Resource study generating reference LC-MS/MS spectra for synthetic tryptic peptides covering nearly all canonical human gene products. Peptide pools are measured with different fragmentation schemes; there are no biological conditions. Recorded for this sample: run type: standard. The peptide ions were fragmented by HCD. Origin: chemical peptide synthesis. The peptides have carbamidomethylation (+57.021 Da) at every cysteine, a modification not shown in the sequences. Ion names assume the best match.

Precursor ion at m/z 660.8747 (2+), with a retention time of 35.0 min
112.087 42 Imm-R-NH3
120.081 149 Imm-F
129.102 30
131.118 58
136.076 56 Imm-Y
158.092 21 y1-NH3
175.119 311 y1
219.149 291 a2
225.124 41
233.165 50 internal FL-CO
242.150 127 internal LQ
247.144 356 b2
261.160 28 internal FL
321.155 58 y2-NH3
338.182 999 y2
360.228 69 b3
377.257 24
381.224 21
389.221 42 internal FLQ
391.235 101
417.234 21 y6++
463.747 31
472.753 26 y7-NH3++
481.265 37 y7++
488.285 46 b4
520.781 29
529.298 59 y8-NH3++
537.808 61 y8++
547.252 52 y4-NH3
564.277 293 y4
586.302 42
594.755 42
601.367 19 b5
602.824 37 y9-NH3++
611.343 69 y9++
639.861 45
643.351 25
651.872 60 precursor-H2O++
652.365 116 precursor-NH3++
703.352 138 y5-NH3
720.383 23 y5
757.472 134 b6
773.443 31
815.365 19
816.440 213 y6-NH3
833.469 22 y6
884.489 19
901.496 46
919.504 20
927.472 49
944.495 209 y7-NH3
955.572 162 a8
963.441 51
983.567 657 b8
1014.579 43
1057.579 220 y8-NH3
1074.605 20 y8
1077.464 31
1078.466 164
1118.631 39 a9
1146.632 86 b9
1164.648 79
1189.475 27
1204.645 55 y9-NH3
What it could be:
#1 VFLQLRPEYR: 0.99
Elemental formula: C62H97N17O15 | Error: -0.1 ppm | Matched intensity: 84% | Bonds covered: 8 of 9 | Neutral mass: 1319.735 Da